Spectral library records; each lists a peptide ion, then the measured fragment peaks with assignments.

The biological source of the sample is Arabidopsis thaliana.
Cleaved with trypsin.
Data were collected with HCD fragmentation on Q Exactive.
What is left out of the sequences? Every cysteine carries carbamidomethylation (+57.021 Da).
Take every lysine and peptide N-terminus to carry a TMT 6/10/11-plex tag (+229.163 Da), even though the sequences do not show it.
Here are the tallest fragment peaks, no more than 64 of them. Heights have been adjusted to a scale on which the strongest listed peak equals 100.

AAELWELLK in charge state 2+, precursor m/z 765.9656
743.486; 100% | 230.170; 54% [whole tag] | 543.369; 45% | 376.274; 45% [y1+] | 771.477; 43%
889.549; 42% | 534.345; 40% | 1373.830; 40% | 1375.839; 38% | 884.568; 36%
988.618; 33% | 642.441; 31% | 1055.624; 31% | 173.460; 30% | 430.286; 26%
313.150; 25% | 760.522; 23% | 501.285; 22% [b3+] | 317.201; 21% | 929.500; 21% [b6+]
647.431; 19% | 997.643; 19% | 614.364; 19% [b4+] | 489.357; 18% [y2+] | 1042.575; 17% [b7+]
917.564; 17% [y5+] | 295.138; 16% | 725.475; 16% | 742.484; 16% | 1372.823; 15%
756.988; 14% | 1168.713; 14% | 731.481; 14% [y4+] | 447.310; 14% | 1101.713; 14%
584.863; 13% | 630.399; 13% | 716.452; 12% | 301.205; 11% [b1+] | 217.081; 11%
715.492; 10% | 1301.786; 10% | 1155.687; 9% | 173.441; 9% | 612.389; 9%
243.133; 9% | 519.311; 8% | 918.552; 8% | 202.118; 8% | 372.243; 8% [b2+]
402.291; 8% | 800.450; 8% [b5+] | 572.399; 8% | 602.440; 8% [y3+] | 1215.788; 7%
1230.716; 7% [y8+] | 1037.619; 7% | 420.768; 7% | 407.220; 6% | 1084.693; 6%
343.253; 6% | 1031.651; 6% | 1214.786; 6% | 486.212; 6%
Conf.: 0.99